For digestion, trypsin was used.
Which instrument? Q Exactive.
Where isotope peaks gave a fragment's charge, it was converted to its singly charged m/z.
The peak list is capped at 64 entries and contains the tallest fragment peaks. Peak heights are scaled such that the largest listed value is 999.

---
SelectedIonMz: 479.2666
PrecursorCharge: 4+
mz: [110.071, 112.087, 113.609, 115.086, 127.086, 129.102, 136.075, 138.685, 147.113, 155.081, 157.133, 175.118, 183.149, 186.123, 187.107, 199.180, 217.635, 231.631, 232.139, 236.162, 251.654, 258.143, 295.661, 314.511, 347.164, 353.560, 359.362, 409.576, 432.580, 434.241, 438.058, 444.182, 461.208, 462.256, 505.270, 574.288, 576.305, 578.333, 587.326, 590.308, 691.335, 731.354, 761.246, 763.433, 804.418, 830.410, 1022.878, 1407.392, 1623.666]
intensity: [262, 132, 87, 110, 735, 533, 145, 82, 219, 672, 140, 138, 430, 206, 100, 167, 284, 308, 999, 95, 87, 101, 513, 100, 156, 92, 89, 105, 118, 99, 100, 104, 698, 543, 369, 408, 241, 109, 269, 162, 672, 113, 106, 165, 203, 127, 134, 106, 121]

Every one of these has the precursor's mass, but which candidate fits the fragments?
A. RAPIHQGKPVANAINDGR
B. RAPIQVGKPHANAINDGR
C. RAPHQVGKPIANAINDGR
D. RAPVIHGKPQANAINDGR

Candidate C, RAPHQVGKPIANAINDGR.

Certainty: very strong
Assigned peaks: 175.118 [y1], 232.139 [y2], 347.164 [y3], 461.208 [y4], 574.288 [y5], 830.410 [y8], 462.256 [b4], 231.631 [b4++], 590.308 [b5], 295.661 [b5++], 578.333 [b11++], 444.182 [y4-NH3], 576.305 [y11-NH3++], 110.071 [imm(H)], 112.087 [imm(R-NH3)]